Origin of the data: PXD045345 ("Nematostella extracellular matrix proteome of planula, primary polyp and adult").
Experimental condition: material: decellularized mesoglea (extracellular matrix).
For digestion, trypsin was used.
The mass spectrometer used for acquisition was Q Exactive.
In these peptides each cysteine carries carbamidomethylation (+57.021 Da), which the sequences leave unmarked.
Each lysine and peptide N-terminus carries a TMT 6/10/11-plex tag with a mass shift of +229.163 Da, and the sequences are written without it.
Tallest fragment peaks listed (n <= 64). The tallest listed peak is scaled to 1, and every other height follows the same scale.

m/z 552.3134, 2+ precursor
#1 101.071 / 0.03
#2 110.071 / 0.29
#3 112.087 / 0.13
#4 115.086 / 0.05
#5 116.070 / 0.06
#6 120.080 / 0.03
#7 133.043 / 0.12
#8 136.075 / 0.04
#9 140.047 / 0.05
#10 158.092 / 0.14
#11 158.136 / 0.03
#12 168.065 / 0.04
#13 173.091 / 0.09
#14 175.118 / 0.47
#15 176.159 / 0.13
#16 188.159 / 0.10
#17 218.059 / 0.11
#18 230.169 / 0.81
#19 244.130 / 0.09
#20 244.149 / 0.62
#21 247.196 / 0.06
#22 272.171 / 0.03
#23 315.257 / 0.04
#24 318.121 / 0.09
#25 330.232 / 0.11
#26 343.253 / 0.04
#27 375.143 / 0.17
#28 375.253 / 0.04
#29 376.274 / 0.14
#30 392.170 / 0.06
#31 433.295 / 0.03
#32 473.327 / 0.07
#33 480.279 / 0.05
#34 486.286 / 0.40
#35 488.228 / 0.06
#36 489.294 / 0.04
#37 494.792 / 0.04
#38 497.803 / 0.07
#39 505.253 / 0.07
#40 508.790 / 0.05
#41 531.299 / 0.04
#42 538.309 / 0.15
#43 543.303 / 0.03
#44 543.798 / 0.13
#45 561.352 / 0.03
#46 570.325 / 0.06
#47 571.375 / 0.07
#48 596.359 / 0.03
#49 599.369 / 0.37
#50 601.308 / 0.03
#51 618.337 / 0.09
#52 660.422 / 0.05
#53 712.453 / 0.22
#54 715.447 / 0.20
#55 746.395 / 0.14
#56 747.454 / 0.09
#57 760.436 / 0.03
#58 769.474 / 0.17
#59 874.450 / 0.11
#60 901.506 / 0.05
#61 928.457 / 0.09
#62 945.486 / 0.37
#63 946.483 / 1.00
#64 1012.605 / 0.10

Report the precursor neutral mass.
Evaluating 2 × (m/z − 1.00728) gives 1102.612 Da.

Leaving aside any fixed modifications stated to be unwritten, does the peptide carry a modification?
No, none to report.

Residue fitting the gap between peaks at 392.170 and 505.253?
Subtraction gives 113.083, which matches the residue mass of leucine or isoleucine (L/I) (113.084).

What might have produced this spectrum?
QQLLGCR
Conf.: confident
Close rivals: none

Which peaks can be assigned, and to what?
101.07 [imm Q] | 112.09 [imm R-NH3] | 133.04 [imm C(cam)] | 158.09 [y1-NH3+] | 175.12 [y1+] | 230.17 [cleaved tag] | 318.12 [y2-NH3+] | 330.23 [a1+] | 375.14 [y3-NH3+] | 392.17 [y3+] | 486.29 [b2+] | 488.23 [y4-NH3+] | 505.25 [y4+] | 543.30 [prec-H2O++] | 543.80 [prec-NH3++] | 571.38 [a3+] | 599.37 [b3+] | 601.31 [y5-NH3+] | 618.34 [y5+] | 712.45 [b4+] | 746.40 [y6+] | 769.47 [b5+]

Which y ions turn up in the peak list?
y1, y3, y4, y5 and y6.

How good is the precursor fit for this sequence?
Referenced to the computed m/z of 552.3133, the error is +0.2 ppm.

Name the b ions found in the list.
b2, b3, b4 and b5.